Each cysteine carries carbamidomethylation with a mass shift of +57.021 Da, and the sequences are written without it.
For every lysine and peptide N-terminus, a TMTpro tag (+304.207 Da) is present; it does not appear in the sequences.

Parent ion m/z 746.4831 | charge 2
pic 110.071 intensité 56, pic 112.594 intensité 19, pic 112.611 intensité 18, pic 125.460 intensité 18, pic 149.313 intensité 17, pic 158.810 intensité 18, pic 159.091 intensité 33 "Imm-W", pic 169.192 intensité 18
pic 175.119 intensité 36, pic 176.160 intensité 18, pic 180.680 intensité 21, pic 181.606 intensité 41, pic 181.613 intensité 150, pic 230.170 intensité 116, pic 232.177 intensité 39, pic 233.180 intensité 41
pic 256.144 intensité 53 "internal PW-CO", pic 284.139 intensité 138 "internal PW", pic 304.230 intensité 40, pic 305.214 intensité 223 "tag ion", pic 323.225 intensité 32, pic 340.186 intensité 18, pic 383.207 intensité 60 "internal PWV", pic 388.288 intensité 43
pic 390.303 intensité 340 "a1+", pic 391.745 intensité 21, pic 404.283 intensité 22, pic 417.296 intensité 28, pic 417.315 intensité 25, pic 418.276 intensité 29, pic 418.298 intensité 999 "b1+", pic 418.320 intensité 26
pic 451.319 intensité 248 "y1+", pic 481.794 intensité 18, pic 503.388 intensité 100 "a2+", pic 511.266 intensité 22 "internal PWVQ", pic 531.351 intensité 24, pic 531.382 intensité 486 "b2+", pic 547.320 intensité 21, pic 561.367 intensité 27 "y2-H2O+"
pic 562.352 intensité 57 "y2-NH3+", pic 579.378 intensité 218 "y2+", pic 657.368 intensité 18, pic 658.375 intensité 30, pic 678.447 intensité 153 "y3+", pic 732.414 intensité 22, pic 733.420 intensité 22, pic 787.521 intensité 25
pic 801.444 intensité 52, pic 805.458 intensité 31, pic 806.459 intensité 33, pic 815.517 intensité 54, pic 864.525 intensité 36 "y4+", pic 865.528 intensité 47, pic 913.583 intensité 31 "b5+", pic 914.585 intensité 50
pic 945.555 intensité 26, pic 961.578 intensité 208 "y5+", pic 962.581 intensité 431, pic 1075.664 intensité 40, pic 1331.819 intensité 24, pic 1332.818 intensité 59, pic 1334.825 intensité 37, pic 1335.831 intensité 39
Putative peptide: LIPWVQK 99%
Modified residues: only the fixed ones | Formula: C60[13C]14H120N12[15N]4O15 | Calculated mass: 1490.9470 Da | Backbone bonds with an ion: 6 of 6 | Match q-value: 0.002

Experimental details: The sample was obtained from Homo sapiens. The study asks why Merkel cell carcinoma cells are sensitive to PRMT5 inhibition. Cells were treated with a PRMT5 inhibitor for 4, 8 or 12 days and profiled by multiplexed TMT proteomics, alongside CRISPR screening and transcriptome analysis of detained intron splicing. Digestion was done with trypsin. Run on Orbitrap Eclipse, fragmented with HCD.